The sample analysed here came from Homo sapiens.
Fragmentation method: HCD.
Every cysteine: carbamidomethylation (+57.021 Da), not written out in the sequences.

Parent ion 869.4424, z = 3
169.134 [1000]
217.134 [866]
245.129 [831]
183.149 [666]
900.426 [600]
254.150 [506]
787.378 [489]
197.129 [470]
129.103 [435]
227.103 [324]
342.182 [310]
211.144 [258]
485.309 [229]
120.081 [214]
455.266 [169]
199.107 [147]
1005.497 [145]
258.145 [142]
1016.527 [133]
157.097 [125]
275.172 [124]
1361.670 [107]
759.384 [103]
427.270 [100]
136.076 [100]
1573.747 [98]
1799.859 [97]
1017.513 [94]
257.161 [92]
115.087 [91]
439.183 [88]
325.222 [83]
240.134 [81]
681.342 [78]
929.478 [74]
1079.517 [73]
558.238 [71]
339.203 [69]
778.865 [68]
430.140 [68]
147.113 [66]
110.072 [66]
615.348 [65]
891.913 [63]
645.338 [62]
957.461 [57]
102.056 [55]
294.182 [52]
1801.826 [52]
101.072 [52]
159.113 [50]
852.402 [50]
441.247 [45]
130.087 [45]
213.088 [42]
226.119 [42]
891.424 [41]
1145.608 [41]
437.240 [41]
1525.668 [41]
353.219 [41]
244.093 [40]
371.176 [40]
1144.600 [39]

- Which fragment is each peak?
  imm Q = 101.072, imm E = 102.056, imm F = 120.081, a2+ = 129.103, y1-NH3+ = 130.087, y1+ = 147.113, b2+ = 157.097, b3+ = 254.150, y2-H2O+ = 257.161, y2-NH3+ = 258.145, y2+ = 275.172, int(PVP) = 294.182, a4+ = 325.222, int(PIQ) = 339.203, int(PFP) = 342.182, b4+ = 353.219, int(CPI) = 371.176, int(PDGC) = 430.140, int(PIPE) = 437.240, int(PEPD) = 439.183, int(PVPF) = 441.247, int(PFPI) = 455.266, y4+ = 485.309, int(PDGCK) = 558.238, y5+ = 645.338, y12++ = 681.342, y6+ = 759.384, y14-NH3++ = 778.865, y14++ = 787.378, y16-H2O++ = 891.424, y16-NH3++ = 891.913, y16++ = 900.426, y18++ = 1005.497, y9+ = 1016.527, y12+ = 1361.670, y14+ = 1573.747, y16+ = 1799.859

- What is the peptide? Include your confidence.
  GVPVPFPIPEPDGCKSGINCPIQK
Probability: 0.99

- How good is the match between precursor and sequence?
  +0.8 ppm, based on a calculated m/z of 869.4417.